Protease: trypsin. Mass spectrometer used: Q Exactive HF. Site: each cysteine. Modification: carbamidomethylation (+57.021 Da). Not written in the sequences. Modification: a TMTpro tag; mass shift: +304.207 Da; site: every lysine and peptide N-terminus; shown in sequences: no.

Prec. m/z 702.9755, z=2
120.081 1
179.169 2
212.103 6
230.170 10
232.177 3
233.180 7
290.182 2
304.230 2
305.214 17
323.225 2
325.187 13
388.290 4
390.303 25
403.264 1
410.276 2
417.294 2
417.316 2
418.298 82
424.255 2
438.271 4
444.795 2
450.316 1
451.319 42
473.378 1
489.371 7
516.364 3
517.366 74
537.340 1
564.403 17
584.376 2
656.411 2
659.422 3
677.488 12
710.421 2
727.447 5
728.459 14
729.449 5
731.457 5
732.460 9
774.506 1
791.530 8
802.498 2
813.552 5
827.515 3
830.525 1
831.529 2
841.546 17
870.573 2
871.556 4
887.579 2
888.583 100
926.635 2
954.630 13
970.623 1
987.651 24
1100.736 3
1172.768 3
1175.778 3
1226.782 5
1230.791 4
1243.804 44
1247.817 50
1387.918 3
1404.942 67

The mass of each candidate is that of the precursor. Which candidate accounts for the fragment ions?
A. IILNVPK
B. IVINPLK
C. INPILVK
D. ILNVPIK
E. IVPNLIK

E, that is, IVPNLIK. A count of matched b and y ions gives 4 for A, 9 for B, 4 for C, 6 for D and 12 for E.

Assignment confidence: high, 99%
Fragment assignments: 451.319 [y1], 564.403 [y2], 677.488 [y3], 791.530 [y4], 888.583 [y5], 444.795 [y5 2+], 987.651 [y6], 418.298 [b1], 517.366 [b2], 728.459 [b4], 841.546 [b5], 954.630 [b6], 774.506 [y4-NH3], 871.556 [y5-NH3], 970.623 [y6-NH3], 390.303 [a1], 489.371 [a2], 813.552 [a5], 926.635 [a6], 1404.942 [parent], 212.103 [internal PN], 325.187 [internal PNL], 424.255 [internal VPNL], 438.271 [internal PNLI], 305.214 [intact tag]